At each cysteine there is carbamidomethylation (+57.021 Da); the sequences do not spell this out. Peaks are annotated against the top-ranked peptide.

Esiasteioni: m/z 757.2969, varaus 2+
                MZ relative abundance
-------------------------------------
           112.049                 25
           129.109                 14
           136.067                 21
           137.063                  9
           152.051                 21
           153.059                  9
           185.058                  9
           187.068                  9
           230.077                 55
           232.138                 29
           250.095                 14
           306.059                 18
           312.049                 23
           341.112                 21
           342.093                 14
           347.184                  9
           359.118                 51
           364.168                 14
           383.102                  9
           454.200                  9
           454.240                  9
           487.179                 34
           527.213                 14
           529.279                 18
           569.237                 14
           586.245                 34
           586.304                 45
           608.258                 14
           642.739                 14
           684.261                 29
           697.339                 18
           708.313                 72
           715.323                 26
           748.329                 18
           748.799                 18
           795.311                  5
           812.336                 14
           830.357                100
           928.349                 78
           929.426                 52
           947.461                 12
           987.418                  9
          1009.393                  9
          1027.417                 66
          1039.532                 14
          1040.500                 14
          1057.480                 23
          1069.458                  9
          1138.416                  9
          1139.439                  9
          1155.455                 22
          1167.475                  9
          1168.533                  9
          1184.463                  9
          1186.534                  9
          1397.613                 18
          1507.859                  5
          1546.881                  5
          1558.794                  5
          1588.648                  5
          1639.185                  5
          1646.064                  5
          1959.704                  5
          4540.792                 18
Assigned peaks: 232.14 (y2 +GR), 684.26 (y6), 928.35 (y8 +DE), 1027.42 (y9 +V), 1155.46 (y10 +Q), 230.08 (b2 +ND), 359.12 (b3 +E), 487.18 (b4 +Q), 586.25 (b5 +V), 529.28 (y5-H3PO4), 586.30 (y6-H3PO4), 715.32 (y7-H3PO4), 795.31 (y7-H2O), 830.36 (y8-H3PO4), 929.43 (y9-H3PO4), 1009.39 (y9-H2O), 1057.48 (y10-H3PO4), 569.24 (y10-H2O²⁺), 1186.53 (y11-H3PO4), 341.11 (b3-H2O), 342.09 (b3-NH3), 1069.46 (b10-H3PO4), 1184.46 (b11-H3PO4), 708.31 (precursor-H3PO4²⁺)
Top hit: NDEQVDEGS[+79.9663]LDGR
Confidence: 99%
Mods: phosphorylation on S9; Calculated mass: 1512.5730 Da; Matched intensity: 63%; Bonds covered: 6 of 12

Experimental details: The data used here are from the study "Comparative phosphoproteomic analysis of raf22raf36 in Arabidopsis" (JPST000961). The biological material was derived from Arabidopsis thaliana. Proteolytic enzyme: trypsin. Which instrument? TripleTOF 5600.